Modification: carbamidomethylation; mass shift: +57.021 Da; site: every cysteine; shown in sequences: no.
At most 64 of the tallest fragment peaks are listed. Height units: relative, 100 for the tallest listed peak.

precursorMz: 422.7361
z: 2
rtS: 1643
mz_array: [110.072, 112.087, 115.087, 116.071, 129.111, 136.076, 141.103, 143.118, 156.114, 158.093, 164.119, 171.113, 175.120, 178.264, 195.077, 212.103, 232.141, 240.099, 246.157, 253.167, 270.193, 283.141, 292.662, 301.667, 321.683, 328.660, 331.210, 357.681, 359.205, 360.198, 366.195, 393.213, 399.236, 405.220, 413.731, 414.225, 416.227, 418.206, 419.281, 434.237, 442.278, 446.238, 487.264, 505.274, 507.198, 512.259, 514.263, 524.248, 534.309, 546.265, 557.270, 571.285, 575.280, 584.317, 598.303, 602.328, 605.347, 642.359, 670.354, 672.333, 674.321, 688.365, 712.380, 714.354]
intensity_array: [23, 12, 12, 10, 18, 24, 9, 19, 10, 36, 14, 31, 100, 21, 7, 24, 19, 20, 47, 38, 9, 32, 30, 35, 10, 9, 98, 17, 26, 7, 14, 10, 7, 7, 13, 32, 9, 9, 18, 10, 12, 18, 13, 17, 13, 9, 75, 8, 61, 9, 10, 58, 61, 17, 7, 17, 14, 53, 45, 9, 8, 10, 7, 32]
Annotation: y1 +R at 175.120, y3 +GV at 331.210, y4 +D at 446.238, y5 +E at 575.280, y6^2+ +R at 366.195, b2 +LR at 270.193, b3 +E at 399.236, b4 +D at 514.263, b5 +G at 571.285, b6 +V at 670.354, y1-NH3 at 158.093, y5-H2O at 557.270, y6-NH3 at 714.354, y6-NH3^2+ at 357.681, b2-NH3 at 253.167, a6 at 642.359, parent-H2O^2+ at 413.731, parent-NH3^2+ at 414.225, immonium R-NH3 at 112.087
ID: LREDGVR
Estimated confidence: 99%
Modified residues: none | Formula: C34H61N13O12 | Error: +1.6 ppm | Intensity explained: 49% | Backbone bonds with an ion: 6 of 6 | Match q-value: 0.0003 | Protein match: Coenzyme A biosynthesis bifunctional protein CoaBC (dfp, Q2KDC2) | Taxon: Rhizobium etli | Measured neutral mass: 843.458 Da

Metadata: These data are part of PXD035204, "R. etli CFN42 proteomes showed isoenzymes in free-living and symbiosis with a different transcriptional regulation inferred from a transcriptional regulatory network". Origin (species): Rhizobium etli CFN 42. Sample conditions: strain: CFN42; material: free-living cells; setting: free-living culture; time: 6 h growth; medium: minimal medium with ammonium chloride and succinate. Proteolytic enzyme: trypsin. These are HCD spectra acquired on LTQ.